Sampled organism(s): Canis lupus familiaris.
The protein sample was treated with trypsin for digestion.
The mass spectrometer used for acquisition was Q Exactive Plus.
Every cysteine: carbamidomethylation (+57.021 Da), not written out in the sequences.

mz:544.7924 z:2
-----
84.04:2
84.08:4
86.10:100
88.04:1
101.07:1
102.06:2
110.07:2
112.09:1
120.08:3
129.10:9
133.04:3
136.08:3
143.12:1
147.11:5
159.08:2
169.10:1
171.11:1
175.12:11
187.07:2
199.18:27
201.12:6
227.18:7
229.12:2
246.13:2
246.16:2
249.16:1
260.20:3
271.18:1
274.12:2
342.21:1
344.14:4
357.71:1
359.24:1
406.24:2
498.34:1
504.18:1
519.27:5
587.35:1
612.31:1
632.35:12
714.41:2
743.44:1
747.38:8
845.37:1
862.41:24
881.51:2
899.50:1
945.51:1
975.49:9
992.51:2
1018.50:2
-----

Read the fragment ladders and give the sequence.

The precursor ion (m/z 544.7924, charge 2+) has a neutral mass of 1087.570 Da.

y ions in order from the C-terminus, measured from water plus a proton (19.018):
y1 175.12: +156.10 = R
y2 246.16: +71.04 = A
y3 359.24: +113.08 = L/I
y4 519.27: +160.03 = C(+57.02)
y5 632.35: +113.08 = L/I
y6 747.38: +115.03 = D
y7 862.41: +115.03 = D
y8 975.49: +113.08 = L/I
Spacing between the final y ion and MH+: 113.09 = L/I

Spectrum assigned to ILDDICLAR (calc. 1087.570 Da). Caveat: nothing in these steps tells L from I.

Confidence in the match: high
Peak assignments:
y1 175.12
y2 246.16
y3 359.24
y4 519.27
y5 632.35
y6 747.38
y7 862.41
y8 975.49
b2 227.18
y3-NH3 342.21
y7-NH3 845.37
a2 199.18
internal LD-CO 201.12
internal LD 229.12
internal IC-CO 246.13
internal IC 274.12
internal LDD 344.14
internal DDIC 504.18
immonium L/I 86.10
immonium D 88.04
immonium R-NH3 112.09
immonium C(cam) 133.04